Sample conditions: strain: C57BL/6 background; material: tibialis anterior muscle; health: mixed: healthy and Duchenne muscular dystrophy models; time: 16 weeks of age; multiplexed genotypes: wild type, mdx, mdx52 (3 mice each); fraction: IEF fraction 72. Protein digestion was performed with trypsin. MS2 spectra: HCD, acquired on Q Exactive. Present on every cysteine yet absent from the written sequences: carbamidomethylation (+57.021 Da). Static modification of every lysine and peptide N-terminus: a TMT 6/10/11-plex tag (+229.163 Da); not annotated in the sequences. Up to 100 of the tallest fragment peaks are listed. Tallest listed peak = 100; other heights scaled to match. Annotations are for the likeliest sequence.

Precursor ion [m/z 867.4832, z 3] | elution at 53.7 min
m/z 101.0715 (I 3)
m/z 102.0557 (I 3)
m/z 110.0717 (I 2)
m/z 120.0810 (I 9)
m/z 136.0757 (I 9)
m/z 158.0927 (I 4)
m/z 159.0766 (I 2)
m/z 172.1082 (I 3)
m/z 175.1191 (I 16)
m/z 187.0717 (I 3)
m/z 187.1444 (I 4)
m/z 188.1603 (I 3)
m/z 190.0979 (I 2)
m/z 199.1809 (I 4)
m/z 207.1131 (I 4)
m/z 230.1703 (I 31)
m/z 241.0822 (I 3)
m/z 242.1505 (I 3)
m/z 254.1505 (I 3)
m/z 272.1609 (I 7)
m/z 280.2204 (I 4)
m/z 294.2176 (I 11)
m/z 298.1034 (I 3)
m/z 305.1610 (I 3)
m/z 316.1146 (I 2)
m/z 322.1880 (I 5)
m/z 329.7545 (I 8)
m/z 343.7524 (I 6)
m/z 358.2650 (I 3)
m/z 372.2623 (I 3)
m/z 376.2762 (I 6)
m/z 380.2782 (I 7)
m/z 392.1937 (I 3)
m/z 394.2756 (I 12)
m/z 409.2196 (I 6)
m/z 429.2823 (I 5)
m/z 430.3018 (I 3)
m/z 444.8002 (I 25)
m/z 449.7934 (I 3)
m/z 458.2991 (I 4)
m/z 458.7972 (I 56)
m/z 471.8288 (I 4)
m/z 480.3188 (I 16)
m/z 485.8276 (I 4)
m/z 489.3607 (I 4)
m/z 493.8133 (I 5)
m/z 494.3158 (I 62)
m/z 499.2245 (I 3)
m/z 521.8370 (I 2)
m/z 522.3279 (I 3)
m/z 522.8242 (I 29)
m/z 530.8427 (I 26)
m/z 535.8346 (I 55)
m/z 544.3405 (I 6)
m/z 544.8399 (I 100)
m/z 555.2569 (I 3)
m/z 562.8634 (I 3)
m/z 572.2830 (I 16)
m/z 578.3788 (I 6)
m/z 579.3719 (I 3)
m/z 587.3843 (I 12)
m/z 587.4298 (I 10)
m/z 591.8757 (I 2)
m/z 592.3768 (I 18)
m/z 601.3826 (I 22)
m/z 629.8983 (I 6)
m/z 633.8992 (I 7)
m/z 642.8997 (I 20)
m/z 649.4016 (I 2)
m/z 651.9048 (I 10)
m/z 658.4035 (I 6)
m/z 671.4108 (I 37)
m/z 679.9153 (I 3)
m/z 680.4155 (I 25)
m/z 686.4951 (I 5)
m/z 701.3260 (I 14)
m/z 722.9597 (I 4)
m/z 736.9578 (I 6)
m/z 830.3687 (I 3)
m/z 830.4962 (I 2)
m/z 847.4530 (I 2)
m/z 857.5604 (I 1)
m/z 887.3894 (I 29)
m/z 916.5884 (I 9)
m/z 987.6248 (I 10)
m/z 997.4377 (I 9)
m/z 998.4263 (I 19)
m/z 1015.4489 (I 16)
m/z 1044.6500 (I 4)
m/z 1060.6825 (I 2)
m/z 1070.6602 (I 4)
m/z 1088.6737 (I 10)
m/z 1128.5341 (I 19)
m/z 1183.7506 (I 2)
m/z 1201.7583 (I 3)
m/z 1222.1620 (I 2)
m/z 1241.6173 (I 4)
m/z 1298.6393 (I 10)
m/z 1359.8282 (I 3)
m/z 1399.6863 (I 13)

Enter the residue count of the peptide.
It contains 19 residues.

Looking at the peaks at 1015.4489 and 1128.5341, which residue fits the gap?
Delta = 113.0852; match: leucine or isoleucine (L/I) (residue mass 113.0841).

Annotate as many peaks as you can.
[(175.12, "y1 +R"), (322.19, "y2 +F"), (409.22, "y3 +S"), (572.28, "y4 +Y"), (701.33, "y5 +E"), (830.37, "y6 +E"), (887.39, "y7 +G"), (1015.45, "y8 +Q"), (1128.53, "y9 +I"), (1241.62, "y10 +L"), (1298.64, "y11 +G"), (1399.69, "y12 +T"), (587.43, "b1 +K"), (294.22, "b1(2+)"), (686.50, "b2 +V"), (343.75, "b2(2+)"), (394.28, "b3(2+) +T"), (916.59, "b4 +E"), (458.80, "b4(2+)"), (987.62, "b5 +A"), (494.32, "b5(2+)"), (1088.67, "b6 +T"), (544.84, "b6(2+)"), (1201.76, "b7 +I"), (601.38, "b7(2+)"), (651.90, "b8(2+) +T"), (1359.83, "b9 +G"), (680.42, "b9(2+)"), (736.96, "b10(2+) +L"), (158.09, "y1-17"), (305.16, "y2-17"), (392.19, "y3-17"), (555.26, "y4-17"), (997.44, "y8-18"), (998.43, "y8-17"), (499.22, "y8-18(2+)"), (449.79, "b4-18(2+)"), (1070.66, "b6-18"), (535.83, "b6-18(2+)"), (1183.75, "b7-18"), (592.38, "b7-18(2+)"), (642.90, "b8-18(2+)"), (671.41, "b9-18(2+)"), (1060.68, "a6"), (159.08, "internal TG"), (187.07, "internal GE"), (242.15, "internal IQ"), (254.15, "internal ITG-18"), (272.16, "internal ITG"), (298.10, "internal GEE-18"), (316.11, "internal GEE"), (101.07, "imm Q"), (102.06, "imm E"), (120.08, "imm F"), (136.08, "imm Y"), (230.17, "cleaved tag")]

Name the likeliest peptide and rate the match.
KVTEATITGLIQGEEYSFR (confident)

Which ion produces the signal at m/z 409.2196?
The peak at m/z 409.2196 is y3: the last 3 residues (SFR), charge 1+.